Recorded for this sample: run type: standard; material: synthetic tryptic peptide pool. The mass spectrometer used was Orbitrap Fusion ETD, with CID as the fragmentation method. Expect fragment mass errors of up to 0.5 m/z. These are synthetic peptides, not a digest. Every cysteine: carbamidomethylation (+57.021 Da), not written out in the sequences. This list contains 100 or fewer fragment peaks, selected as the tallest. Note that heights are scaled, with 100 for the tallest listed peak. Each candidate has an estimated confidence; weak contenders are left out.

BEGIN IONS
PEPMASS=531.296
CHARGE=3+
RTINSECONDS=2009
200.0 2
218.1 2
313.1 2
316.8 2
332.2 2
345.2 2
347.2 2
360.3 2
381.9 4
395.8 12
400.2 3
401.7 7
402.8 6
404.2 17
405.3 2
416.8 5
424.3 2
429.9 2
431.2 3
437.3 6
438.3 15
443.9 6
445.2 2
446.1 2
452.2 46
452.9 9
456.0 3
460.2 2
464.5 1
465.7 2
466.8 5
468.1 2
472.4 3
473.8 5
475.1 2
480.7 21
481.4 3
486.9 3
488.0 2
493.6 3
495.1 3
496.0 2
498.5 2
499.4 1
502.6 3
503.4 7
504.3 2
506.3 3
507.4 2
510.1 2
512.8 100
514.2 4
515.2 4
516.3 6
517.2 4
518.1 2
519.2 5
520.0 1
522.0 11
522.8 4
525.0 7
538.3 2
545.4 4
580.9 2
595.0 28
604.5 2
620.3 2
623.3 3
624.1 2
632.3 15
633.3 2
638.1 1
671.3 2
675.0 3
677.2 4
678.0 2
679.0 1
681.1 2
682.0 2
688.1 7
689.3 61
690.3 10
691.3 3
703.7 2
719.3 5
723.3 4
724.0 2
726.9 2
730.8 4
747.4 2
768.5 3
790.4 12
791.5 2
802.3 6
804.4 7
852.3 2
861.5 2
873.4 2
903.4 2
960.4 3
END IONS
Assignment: AHNIIAVALGVEGEAK (confidence 0.90)
Chemical formula: C70H118N20O22
Calculated mass: 1590.8730 Da
Share of listed intensity explained: 45%
Backbone bonds with an ion: 8 of 15
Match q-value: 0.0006
Residues whose order the peaks leave open: A1-A6, V11-E12, A15-K16
Labelled peaks:
689.3 y7
452.2 b9 2+
595.0 b12 2+
480.7 b10 2+
404.2 y4
632.3 y6
395.8 b8 2+
790.4 b8
522.0 y11 2+ or b11-NH3 2+
690.3 y7 13C
401.7 y8 2+
802.3 y8
437.3 y9 2+
719.3 b7
960.4 b10
218.1 y2
633.3 y6 13C
671.3 y7-H2O
791.5 b8 13C
405.3 y4 13C
903.4 b9
620.3 b6
347.2 y3